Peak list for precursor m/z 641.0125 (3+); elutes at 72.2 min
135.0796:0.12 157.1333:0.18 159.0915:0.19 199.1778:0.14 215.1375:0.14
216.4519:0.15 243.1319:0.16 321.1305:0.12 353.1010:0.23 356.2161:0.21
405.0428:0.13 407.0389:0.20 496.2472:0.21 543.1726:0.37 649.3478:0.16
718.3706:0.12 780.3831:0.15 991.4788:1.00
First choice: LLEISQFVPNMSITNSK, probable, 90%
Modified residues: none; Chemical formula: C85H141N21O27S; Intensity explained: 54%; Bonds covered: 4 of 16; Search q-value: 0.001; Source protein: GTPase-activating protein BEM2/IPL2 (BEM2, P39960); Location: 1625-1641; Protein's organism: Saccharomyces cerevisiae; Residues whose order the peaks leave open: L1-E3, I4-V8, P9-N10, S12-K17
Fragment annotation: [(649.3478, "y6"), (780.3831, "y7"), (991.4788, "y9"), (496.2472, "y9^2+"), (356.2161, "b3"), (199.1778, "a2"), (215.1375, "internal IT"), (243.1319, "internal LE")]

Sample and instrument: The sample under study is from Saccharomyces cerevisiae. Digestion enzyme: trypsin. Which instrument and fragmentation? Q Exactive and HCD.